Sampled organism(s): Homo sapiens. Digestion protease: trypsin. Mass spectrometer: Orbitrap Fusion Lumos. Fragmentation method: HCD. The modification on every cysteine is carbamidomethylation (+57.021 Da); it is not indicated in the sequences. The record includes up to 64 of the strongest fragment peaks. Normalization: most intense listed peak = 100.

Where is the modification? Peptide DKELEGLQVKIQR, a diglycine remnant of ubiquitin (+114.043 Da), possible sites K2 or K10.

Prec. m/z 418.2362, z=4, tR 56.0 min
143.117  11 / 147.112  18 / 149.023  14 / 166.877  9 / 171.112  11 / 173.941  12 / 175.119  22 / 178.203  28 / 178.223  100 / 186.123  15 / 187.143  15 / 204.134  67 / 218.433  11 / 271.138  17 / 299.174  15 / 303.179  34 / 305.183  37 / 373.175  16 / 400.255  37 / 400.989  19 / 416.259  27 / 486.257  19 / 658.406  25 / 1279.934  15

Supporting ion data: b3 at 373.175, b4 at 486.257 and y4 at 658.406. Fit: K10, not K2. K10 carries the modification: DKELEGLQVK[GG]IQR.

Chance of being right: 99%
Fragment annotation: 175.119: y1, 299.174: int. GLQ, 303.179: y2, 373.175: b3, 416.259: y3, 486.257: b4, 658.406: y4